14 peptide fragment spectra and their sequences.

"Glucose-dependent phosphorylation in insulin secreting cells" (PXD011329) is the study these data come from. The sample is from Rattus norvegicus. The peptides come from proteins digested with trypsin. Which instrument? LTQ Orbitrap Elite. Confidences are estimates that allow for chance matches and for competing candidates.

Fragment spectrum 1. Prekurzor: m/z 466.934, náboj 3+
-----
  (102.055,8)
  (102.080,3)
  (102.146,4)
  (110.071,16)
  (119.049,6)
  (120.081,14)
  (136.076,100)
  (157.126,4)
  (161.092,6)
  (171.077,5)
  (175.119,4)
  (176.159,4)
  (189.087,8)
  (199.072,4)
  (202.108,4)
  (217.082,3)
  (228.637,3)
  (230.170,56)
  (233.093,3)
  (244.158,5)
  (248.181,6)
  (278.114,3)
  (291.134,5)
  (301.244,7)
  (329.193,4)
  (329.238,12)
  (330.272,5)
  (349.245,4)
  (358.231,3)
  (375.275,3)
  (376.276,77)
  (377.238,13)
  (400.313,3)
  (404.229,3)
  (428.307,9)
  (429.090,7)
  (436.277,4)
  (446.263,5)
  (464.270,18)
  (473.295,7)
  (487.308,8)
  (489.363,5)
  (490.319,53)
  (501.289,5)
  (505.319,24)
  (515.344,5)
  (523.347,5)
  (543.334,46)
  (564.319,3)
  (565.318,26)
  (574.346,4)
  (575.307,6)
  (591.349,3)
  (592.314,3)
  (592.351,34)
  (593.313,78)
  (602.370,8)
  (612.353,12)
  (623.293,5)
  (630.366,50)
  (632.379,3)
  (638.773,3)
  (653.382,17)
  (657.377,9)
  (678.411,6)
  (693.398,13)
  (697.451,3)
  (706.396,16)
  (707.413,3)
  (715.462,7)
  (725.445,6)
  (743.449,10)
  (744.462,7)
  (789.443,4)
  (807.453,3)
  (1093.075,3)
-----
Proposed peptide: (+229.16)-FSELTSEK(+229.16)
Match confidence: very high, 99%
Mods: a TMT 6/10/11-plex tag on the N-terminus and a TMT 6/10/11-plex tag on K8; Protein's organism: Rattus norvegicus; Measured neutral mass: 1397.780 Da
Identified fragments: {"b3": 593.313, "y1": 376.276, "cleaved tag": 230.170, "y3": 592.351, "a3": 565.318, "y2": 505.319, "b2": 464.270, "b4": 706.396, "imm F": 120.081, "y4": 693.398, "b1": 377.238, "imm E": 102.055, "y2-H2O": 487.308, "b3-H2O": 575.307, "b2-H2O": 446.263, "y2-H2O 2+": 244.158, "y3-H2O": 574.346, "a2": 436.277, "a1": 349.245, "b5": 807.453}

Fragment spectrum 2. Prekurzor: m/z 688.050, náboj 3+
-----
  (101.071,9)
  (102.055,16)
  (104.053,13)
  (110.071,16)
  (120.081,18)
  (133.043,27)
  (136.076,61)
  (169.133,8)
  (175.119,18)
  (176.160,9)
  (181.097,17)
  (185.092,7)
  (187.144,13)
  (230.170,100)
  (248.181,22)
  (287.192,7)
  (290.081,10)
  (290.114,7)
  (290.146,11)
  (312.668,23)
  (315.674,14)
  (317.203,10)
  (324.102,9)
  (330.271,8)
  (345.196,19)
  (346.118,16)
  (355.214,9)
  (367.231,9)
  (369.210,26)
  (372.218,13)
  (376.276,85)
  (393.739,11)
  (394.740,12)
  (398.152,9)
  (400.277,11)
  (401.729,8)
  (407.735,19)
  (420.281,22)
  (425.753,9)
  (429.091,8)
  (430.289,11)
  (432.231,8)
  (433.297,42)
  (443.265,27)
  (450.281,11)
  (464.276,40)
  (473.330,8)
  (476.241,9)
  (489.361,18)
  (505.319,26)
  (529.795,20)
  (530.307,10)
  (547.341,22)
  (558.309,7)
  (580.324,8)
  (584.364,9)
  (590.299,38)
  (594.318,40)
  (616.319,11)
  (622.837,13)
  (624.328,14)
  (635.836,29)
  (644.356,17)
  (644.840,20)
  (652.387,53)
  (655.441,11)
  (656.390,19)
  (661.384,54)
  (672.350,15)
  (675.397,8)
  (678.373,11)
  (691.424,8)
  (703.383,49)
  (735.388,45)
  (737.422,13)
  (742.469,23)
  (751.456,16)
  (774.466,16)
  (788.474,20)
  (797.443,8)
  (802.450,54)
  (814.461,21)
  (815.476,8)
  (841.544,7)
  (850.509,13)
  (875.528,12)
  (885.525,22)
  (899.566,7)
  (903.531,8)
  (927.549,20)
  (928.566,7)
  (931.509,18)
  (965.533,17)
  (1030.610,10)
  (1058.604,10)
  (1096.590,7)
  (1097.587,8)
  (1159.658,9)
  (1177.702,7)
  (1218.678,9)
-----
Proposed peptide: (+229.16)-RDEIAIMETINNGK(+229.16)
Match confidence: very high, 98%
Mods: a TMT 6/10/11-plex tag on the N-terminus and a TMT 6/10/11-plex tag on K14; Protein's organism: Rattus norvegicus; Measured neutral mass: 2061.128 Da
Identified fragments: {"cleaved tag": 230.170, "y1": 376.276, "y4": 661.384, "y2": 433.297, "b8 2+": 594.318, "b6 2+": 464.276, "b9-H2O 2+": 635.836, "y3": 547.341, "b5": 814.461, "b9 2+": 644.840, "b7 2+": 529.795, "b6": 927.549, "b5 2+": 407.735, "y4-NH3": 644.356, "imm E": 102.055, "y5": 774.466, "b3 2+": 315.674, "imm M": 104.053, "b4 2+": 372.218, "b5-NH3": 797.443}

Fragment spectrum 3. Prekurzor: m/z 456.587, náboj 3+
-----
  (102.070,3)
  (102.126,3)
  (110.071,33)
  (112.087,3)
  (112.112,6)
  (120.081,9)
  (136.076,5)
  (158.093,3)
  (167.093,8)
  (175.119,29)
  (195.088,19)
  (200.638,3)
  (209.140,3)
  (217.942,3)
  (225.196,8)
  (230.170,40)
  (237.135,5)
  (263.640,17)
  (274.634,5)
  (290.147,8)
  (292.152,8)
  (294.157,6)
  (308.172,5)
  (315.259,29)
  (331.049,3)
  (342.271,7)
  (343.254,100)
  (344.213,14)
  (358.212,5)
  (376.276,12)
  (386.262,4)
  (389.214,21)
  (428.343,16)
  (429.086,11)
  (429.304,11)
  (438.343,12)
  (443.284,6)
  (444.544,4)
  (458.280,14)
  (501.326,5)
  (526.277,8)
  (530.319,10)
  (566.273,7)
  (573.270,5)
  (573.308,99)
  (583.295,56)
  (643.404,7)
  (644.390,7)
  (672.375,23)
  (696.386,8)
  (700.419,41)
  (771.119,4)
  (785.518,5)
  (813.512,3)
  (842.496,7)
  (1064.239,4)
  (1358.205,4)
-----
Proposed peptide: (+229.16)-LDDVLGHVDR
Match confidence: very high, 99%
Mods: a TMT 6/10/11-plex tag on the N-terminus; Protein's organism: Rattus norvegicus; Measured neutral mass: 1366.739 Da
Identified fragments: {"b1": 343.254, "b3": 573.308, "y5": 583.295, "cleaved tag": 230.170, "imm H": 110.071, "y1": 175.119, "a1": 315.259, "b4": 672.375, "y3": 389.214, "GH internal": 195.088, "y4 2+": 263.640, "b2": 458.280, "y6": 696.386, "y4": 526.277, "y2": 290.147, "y5 2+": 292.152, "GH-CO internal": 167.093, "b6": 842.496, "y5-NH3": 566.273, "GHV internal": 294.157, "HV internal": 237.135, "LGH internal": 308.172, "y1-NH3": 158.093, "HV-CO internal": 209.140, "imm R-NH3": 112.087}

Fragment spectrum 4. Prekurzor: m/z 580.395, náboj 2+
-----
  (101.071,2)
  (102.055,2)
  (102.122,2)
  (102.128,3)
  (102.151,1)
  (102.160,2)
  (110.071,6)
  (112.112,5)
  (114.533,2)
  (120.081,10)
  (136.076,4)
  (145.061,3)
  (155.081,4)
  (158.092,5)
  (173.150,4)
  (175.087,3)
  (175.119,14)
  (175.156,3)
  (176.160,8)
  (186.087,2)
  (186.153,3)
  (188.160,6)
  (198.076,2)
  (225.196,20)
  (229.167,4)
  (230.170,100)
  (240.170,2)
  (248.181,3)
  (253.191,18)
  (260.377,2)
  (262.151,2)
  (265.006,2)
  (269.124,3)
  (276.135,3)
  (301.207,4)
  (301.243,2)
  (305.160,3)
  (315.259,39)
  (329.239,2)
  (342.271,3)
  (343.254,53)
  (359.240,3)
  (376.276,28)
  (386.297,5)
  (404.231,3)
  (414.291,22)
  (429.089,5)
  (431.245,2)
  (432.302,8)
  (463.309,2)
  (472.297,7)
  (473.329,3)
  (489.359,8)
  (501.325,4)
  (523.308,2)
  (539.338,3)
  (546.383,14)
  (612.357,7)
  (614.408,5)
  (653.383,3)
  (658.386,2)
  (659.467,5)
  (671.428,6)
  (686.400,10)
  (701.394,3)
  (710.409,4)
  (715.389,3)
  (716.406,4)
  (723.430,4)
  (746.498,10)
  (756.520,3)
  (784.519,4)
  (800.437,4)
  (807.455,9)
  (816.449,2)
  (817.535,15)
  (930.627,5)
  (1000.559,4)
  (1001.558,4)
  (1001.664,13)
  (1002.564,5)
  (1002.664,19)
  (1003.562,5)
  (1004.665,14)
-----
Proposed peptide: (+229.16)-LASLGLK(+229.16)
Match confidence: high, 95%
Mods: a TMT 6/10/11-plex tag on the N-terminus and a TMT 6/10/11-plex tag on K7; Measured neutral mass: 1158.775 Da
Identified fragments: {"cleaved tag": 230.170, "b1": 343.254, "a1": 315.259, "y1": 376.276, "b2": 414.291, "y6": 817.535, "y3": 546.383, "y5": 746.498, "y2": 489.359, "b5": 671.428, "a2": 386.297, "y4": 659.467, "b4": 614.408, "b3": 501.325, "b6": 784.519, "a3": 473.329, "a6": 756.520}

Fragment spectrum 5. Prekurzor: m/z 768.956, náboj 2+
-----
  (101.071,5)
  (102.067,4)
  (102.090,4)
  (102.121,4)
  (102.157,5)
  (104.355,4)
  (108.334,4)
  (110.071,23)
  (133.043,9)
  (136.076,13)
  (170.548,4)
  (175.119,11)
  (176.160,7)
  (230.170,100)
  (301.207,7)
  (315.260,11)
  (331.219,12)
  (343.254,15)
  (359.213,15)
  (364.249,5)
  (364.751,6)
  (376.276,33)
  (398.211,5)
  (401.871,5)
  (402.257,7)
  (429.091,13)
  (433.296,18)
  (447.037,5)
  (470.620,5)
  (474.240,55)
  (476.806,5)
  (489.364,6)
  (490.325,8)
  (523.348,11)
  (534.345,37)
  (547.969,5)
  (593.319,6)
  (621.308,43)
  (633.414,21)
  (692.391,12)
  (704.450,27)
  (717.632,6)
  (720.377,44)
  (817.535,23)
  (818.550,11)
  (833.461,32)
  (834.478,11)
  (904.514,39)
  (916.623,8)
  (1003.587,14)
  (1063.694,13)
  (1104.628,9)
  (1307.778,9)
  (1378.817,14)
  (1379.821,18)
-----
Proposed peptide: (+229.16)-EDFVLAVTGK(+229.16)
Match confidence: very high, 99%
Mods: a TMT 6/10/11-plex tag on the N-terminus and a TMT 6/10/11-plex tag on K10; Protein's organism: Rattus norvegicus; Measured neutral mass: 1535.897 Da
Identified fragments: {"cleaved tag": 230.170, "b2": 474.240, "b4": 720.377, "b3": 621.308, "y3": 534.345, "y1": 376.276, "b5": 833.461, "y5": 704.450, "y6": 817.535, "y4": 633.414, "y2": 433.296, "b1": 359.213, "a1": 331.219, "a3": 593.319}

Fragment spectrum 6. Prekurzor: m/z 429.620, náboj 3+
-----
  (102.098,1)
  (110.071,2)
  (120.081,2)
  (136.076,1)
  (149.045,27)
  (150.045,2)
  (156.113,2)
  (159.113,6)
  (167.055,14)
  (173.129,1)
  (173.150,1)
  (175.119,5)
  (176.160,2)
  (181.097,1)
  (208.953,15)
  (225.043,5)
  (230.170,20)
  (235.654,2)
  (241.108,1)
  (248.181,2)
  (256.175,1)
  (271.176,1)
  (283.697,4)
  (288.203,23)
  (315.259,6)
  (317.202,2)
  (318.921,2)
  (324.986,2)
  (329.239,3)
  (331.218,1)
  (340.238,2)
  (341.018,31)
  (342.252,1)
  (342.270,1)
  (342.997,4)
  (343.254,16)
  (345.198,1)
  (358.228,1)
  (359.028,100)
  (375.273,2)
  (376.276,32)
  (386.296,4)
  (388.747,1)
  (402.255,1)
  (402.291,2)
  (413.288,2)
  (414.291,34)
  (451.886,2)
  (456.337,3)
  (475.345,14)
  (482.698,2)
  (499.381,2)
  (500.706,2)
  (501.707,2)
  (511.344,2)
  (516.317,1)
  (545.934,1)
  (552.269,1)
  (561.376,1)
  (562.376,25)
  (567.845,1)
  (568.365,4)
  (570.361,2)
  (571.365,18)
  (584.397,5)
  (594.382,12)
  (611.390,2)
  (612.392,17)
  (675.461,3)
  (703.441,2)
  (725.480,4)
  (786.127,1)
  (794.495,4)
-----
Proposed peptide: (+229.16)-LAPTLSVK(+229.16)
Match confidence: very high, 99%
Mods: a TMT 6/10/11-plex tag on the N-terminus and a TMT 6/10/11-plex tag on K8; Protein's organism: Rattus norvegicus; Measured neutral mass: 1285.838 Da
Identified fragments: {"b2": 414.291, "y1": 376.276, "y3": 562.376, "cleaved tag": 230.170, "b4": 612.392, "b1": 343.254, "y2": 475.345, "b4-H2O": 594.382, "a1": 315.259, "a4": 584.397, "b5": 725.480, "b6-H2O": 794.495, "a2": 386.296, "y4": 675.461, "b3": 511.344}

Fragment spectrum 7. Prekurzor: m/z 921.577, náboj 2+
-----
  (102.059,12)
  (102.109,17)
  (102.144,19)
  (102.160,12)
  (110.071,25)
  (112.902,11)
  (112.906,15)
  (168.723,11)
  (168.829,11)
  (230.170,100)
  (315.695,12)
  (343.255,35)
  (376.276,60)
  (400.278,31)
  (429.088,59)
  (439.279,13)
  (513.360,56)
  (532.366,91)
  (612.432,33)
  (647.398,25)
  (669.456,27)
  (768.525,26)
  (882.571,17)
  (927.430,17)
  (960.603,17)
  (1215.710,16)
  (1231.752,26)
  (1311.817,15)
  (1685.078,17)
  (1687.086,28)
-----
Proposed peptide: (+229.16)-LGLVGVNLSLDGVK(+229.16)
Match confidence: very high, 99%
Mods: a TMT 6/10/11-plex tag on the N-terminus and a TMT 6/10/11-plex tag on K14; Protein's organism: Rattus norvegicus; Measured neutral mass: 1841.139 Da
Identified fragments: {"cleaved tag": 230.170, "y3": 532.366, "y1": 376.276, "b3": 513.360, "b1": 343.255, "b4": 612.432, "b2": 400.278, "b5": 669.456, "b6": 768.525, "y4": 647.398, "y7": 960.603, "b7": 882.571, "y11-H2O": 1311.817}

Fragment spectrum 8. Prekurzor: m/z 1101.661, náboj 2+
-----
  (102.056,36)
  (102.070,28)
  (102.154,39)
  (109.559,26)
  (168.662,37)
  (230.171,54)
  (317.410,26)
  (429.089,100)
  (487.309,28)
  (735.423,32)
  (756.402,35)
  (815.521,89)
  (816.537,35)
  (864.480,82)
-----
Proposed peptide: (+229.16)-GSLTFEPLTLVPIQTK(+229.16)
Match confidence: high, 90%
Mods: a TMT 6/10/11-plex tag on the N-terminus and a TMT 6/10/11-plex tag on K16; Protein's organism: Rattus norvegicus; Measured neutral mass: 2201.307 Da
Identified fragments: {"y5": 815.521, "b6": 864.480, "cleaved tag": 230.171, "imm E": 102.056, "b5": 735.423, "b3": 487.309}

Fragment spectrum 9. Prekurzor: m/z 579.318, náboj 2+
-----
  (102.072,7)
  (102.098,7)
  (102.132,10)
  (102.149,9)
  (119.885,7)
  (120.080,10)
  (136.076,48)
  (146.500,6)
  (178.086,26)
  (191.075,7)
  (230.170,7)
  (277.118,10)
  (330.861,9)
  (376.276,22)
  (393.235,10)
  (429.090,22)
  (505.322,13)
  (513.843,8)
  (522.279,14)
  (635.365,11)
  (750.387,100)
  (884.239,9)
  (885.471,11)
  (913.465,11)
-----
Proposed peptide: (+229.16)-YELDYIL
Match confidence: very high, 98%
Mods: a TMT 6/10/11-plex tag on the N-terminus; Protein's organism: Rattus norvegicus; Measured neutral mass: 1156.621 Da
Identified fragments: {"b4": 750.387, "imm Y": 136.076, "b2": 522.279, "b5": 913.465, "b3": 635.365, "b1": 393.235, "cleaved tag": 230.170}

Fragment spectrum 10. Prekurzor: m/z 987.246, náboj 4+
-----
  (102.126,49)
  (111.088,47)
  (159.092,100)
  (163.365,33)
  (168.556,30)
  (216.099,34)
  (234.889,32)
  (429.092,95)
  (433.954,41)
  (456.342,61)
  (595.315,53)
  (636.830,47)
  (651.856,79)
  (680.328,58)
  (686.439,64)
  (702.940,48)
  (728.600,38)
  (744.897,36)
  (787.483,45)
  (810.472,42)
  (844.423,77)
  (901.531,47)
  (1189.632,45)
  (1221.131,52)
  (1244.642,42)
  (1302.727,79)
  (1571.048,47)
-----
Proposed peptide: (+229.16)-LITETNC(+57.02)QLWVVEEQSVSQIDGDFDDYK(+229.16)R
Match confidence: high, 90%
Mods: a TMT 6/10/11-plex tag on the N-terminus, carbamidomethylation on C7 and a TMT 6/10/11-plex tag on K28; Measured neutral mass: 3944.955 Da
Identified fragments: {"imm W": 159.092, "b9": 1302.727, "y12 2+": 844.423, "b4": 686.439, "b2": 456.342, "y9 2+": 680.328, "b6": 901.531, "b8": 1189.632, "b5": 787.483, "y8": 1244.642, "y4": 810.472}

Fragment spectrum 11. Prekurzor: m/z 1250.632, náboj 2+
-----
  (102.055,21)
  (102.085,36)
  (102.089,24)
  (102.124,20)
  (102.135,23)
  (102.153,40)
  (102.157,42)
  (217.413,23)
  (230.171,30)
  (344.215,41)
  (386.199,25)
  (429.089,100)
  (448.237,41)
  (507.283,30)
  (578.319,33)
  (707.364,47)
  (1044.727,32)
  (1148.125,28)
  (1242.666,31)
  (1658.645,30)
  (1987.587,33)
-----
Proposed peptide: (+229.16)-NYAEYQVC(+57.02)LAAVGLVGDLC(+57.02)R
Match confidence: high, 90%
Mods: a TMT 6/10/11-plex tag on the N-terminus, carbamidomethylation on C8 and carbamidomethylation on C19; Protein's organism: Rattus norvegicus; Measured neutral mass: 2499.249 Da
Identified fragments: {"b4": 707.364, "b1": 344.215, "y3": 448.237, "b3": 578.319, "b2": 507.283, "cleaved tag": 230.171, "imm E": 102.055}

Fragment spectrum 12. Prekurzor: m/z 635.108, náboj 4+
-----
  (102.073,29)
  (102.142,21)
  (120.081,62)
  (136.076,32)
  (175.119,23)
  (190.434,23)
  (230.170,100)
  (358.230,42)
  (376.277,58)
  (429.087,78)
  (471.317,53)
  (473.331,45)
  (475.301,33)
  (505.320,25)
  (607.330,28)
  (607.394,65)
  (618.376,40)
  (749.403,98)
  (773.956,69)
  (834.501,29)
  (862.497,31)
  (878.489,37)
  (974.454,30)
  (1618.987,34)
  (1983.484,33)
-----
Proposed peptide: (+229.16)-LDFSGIEPDVK(+229.16)PFEEK(+229.16)
Match confidence: high, 90%
Mods: a TMT 6/10/11-plex tag on the N-terminus, a TMT 6/10/11-plex tag on K11 and a TMT 6/10/11-plex tag on K16; Protein's organism: Rattus norvegicus; Measured neutral mass: 2536.403 Da
Identified fragments: {"cleaved tag": 230.170, "b5": 749.403, "y9 2+": 773.956, "imm F": 120.081, "y1": 376.277, "y6 2+": 618.376, "y5": 878.489, "b6": 862.497, "a6": 834.501, "y2": 505.320}

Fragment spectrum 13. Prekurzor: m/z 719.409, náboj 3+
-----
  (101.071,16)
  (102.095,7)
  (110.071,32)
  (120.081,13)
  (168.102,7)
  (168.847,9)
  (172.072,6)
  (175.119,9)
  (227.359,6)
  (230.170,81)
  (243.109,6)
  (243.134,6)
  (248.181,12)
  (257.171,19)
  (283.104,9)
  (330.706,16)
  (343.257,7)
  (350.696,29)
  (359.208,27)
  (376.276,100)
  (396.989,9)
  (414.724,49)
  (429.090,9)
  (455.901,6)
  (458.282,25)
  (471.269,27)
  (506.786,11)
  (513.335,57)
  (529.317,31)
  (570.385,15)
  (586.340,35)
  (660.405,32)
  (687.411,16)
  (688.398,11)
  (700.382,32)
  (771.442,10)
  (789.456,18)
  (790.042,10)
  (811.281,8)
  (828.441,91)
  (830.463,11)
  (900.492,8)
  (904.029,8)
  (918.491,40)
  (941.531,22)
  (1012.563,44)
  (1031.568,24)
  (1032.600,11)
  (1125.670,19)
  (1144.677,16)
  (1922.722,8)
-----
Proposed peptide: (+229.16)-LDAGNQLALIEEFHK(+229.16)
Match confidence: very high, 99%
Mods: a TMT 6/10/11-plex tag on the N-terminus and a TMT 6/10/11-plex tag on K15; Measured neutral mass: 2155.205 Da
Identified fragments: {"y1": 376.276, "b6": 828.441, "cleaved tag": 230.170, "y2": 513.335, "b8": 1012.563, "y5": 918.491, "b4": 586.340, "b5": 700.382, "y3": 660.405, "imm H": 110.071, "b3": 529.317, "b2": 458.282, "y6": 1031.568, "b7": 941.531, "y2 2+": 257.171, "y4": 789.456, "y3 2+": 330.706, "imm Q": 101.071, "imm F": 120.081, "y4-H2O": 771.442, "b1": 343.257, "NQ internal": 243.109, "IE internal": 243.134, "GN internal": 172.072}

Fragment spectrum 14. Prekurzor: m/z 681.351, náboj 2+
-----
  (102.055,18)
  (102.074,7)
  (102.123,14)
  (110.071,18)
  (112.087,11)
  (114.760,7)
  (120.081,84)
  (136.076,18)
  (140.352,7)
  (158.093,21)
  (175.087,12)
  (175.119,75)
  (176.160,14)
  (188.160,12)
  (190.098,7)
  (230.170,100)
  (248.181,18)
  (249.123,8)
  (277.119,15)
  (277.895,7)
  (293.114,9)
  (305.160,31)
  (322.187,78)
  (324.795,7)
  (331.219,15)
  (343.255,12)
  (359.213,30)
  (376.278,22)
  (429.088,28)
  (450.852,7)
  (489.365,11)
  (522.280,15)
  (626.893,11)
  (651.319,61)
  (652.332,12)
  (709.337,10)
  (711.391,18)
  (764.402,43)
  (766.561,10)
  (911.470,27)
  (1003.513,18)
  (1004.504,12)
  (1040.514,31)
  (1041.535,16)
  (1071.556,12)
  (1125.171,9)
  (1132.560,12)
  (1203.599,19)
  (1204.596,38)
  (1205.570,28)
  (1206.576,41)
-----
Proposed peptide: (+229.16)-EYELFEFR
Match confidence: very high, 99%
Mods: a TMT 6/10/11-plex tag on the N-terminus; Protein's organism: Rattus norvegicus; Measured neutral mass: 1360.687 Da
Identified fragments: {"cleaved tag": 230.170, "imm F": 120.081, "y2": 322.187, "y1": 175.119, "b3": 651.319, "b4": 764.402, "y2-NH3": 305.160, "b6": 1040.514, "b1": 359.213, "b5": 911.470, "y1-NH3": 158.093, "imm E": 102.055, "imm Y": 136.076, "FE internal": 277.119, "a1": 331.219, "b2": 522.280, "imm R-NH3": 112.087, "YE internal": 293.114, "FE-CO internal": 249.123}